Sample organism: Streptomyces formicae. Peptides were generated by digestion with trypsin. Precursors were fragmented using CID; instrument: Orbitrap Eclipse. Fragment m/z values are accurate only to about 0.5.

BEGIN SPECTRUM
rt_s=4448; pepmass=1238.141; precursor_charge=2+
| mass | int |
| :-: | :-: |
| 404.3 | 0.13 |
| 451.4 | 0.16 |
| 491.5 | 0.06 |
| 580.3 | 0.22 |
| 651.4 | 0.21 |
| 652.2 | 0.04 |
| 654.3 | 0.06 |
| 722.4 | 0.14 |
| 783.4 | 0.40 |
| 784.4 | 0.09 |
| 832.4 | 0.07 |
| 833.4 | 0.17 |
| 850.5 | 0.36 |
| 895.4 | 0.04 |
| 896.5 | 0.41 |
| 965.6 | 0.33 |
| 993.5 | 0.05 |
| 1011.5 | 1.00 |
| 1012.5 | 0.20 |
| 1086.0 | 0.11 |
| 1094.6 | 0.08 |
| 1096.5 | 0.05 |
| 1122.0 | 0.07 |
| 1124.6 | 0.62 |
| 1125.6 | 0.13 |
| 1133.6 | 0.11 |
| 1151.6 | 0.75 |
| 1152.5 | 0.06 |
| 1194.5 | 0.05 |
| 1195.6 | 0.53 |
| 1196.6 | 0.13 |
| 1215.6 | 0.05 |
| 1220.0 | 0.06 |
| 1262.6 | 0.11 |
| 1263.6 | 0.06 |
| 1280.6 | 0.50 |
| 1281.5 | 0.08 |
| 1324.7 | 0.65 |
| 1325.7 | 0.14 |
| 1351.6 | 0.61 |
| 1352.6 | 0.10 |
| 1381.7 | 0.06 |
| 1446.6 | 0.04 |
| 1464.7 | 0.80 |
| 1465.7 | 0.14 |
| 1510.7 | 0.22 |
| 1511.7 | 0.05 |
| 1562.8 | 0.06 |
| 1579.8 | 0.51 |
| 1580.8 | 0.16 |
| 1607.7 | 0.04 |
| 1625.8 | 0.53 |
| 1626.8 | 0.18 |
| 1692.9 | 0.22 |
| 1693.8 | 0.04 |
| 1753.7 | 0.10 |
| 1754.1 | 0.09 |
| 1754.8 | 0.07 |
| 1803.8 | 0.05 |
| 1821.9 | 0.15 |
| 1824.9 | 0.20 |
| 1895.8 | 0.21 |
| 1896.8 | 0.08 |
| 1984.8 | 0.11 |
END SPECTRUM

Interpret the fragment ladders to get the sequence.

The 2+ precursor ion, m/z 1238.141, has neutral mass 2474.267 Da.

The y ions, taken from the C-terminus, build up from water plus a proton (19.018):
y1 451.4: +432.4 = K(+304.21)
y2 580.3: +128.9 = E
y3 651.4: +71.1 = A
y4 722.4: +71.0 = A
y5 850.5: +128.1 = Q
y6 965.6: +115.1 = D
y7 1094.6: +129.0 = E
y8 1151.6: +57.0 = G
y9 1280.6: +129.0 = E
y10 1351.6: +71.0 = A
y11 1464.7: +113.1 = L/I
y12 1579.8: +115.1 = D
y13 1692.9: +113.1 = L/I
y14 1821.9: +129.0 = E
y15 1984.8: +162.9 = Y
Going from the last y ion to the whole peptide (MH+): 490.5 = a gap that fits W, or A + D, or E + G, or S + V, after taking off the terminal +304.21 (order open)

b ladder, read from the N-terminal end, beginning with a proton (1.007):
b1 404.3: +403.3 = V with the terminal +304.21
b2 491.5: +87.2 = S
b3 654.3: +162.8 = Y
b4 783.4: +129.1 = E
b5 896.5: +113.1 = L/I
b6 1011.5: +115.0 = D
b7 1124.6: +113.1 = L/I
b8 1195.6: +71.0 = A
b9 1324.7: +129.1 = E
b10 1381.7: +57.0 = G
b11 1510.7: +129.0 = E
b12 1625.8: +115.1 = D
b14 1824.9: +199.1 = a gap that fits A + Q (order open)
b15 1895.8: +70.9 = A
What is left from the last b ion to MH+ less water: 561.5 = a gap that fits E + K(+304.21) (order open)

The spectrum is assigned to (+304.21)-VSYEIDLAEGEDQAAEK(+304.21), calculated mass 2474.267 Da. Telling L from I takes more than these masses.

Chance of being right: 99%
Fragment matches: 404.3 b1 | 451.4 y1 | 491.5 b2 | 580.3 y2 | 651.4 y3 | 654.3 b3 | 722.4 y4 | 783.4 b4 | 784.4 b4 13C | 832.4 y5-H2O | 833.4 y5-NH3 | 850.5 y5 | 896.5 b5 | 965.6 y6 | 993.5 b6-H2O | 1011.5 b6 | 1012.5 b6 13C | 1094.6 y7 | 1096.5 a7 | 1124.6 b7 | 1125.6 b7 13C | 1133.6 y8-H2O | 1151.6 y8 | 1152.5 y8 13C | 1195.6 b8 | 1196.6 b8 13C | 1262.6 y9-H2O | 1280.6 y9 | 1281.5 y9 13C | 1324.7 b9 | 1325.7 b9 13C | 1351.6 y10 | 1352.6 y10 13C | 1381.7 b10 | 1446.6 y11-H2O | 1464.7 y11 | 1465.7 y11 13C | 1510.7 b11 | 1511.7 b11 13C | 1562.8 y12-NH3 | 1579.8 y12 | 1580.8 y12 13C | 1607.7 b12-H2O | 1625.8 b12 | 1626.8 b12 13C | 1692.9 y13 | 1693.8 y13 13C | 1803.8 y14-H2O | 1821.9 y14 | 1824.9 b14 | 1895.8 b15 | 1896.8 b15 13C | 1984.8 y15